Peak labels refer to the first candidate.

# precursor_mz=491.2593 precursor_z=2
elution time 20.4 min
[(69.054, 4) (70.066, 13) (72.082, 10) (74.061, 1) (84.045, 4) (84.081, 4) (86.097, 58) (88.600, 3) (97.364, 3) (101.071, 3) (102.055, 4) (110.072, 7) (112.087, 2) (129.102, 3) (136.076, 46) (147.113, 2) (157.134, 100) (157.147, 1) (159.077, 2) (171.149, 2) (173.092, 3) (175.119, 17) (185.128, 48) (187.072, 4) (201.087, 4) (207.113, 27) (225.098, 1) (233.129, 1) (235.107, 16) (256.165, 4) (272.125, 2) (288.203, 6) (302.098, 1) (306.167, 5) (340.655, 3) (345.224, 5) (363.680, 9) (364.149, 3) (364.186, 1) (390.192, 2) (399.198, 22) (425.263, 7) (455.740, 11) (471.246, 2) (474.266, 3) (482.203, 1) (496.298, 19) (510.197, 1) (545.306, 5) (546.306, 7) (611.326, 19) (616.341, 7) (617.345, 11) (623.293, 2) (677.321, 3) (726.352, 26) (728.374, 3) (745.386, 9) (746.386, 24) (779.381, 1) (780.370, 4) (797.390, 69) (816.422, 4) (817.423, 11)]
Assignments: 175.119 is y1 +R; 288.203 is y2 +L; 425.263 is y3 +H; 496.298 is y4 +A; 611.326 is y5 +D; 306.167 is y5++; 726.352 is y6 +D; 363.680 is y6++; 797.390 is y7 +A; 399.198 is y7++; 455.740 is y8++ +L; 185.128 is b2 +AL; 256.165 is b3 +A; 779.381 is y7-H2O; 780.370 is y7-NH3; 390.192 is y7-H2O++; 157.134 is a2; 159.077 is internal-AD-CO; 187.072 is internal-AD; 302.098 is internal-ADD; 86.097 is imm(L/I); 110.072 is imm(H); 112.087 is imm(R-NH3)
Call: ALADDAHLR (0.99)
Elemental formula: C41H68N14O14
Error: +0.1 ppm
Bond coverage: 8 of 8
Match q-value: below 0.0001
Neutral mass: 980.504 Da
Further peaks fit a co-eluting peptide: YAEAAEGLR (2+), giving 235.107 is b2; 345.224 is y3; 364.149 is b3; 474.266 is y4; 545.306 is y5; 616.341 is y6; 745.386 is y7; 816.422 is y8

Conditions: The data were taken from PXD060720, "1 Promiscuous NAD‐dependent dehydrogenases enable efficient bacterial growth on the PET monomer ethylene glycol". Sample: Paracoccus denitrificans SD1. Conditions of this sample: material: cells. The enzyme used for digestion was trypsin. Peptides were fragmented with HCD and the spectra were recorded on Orbitrap Exploris 480.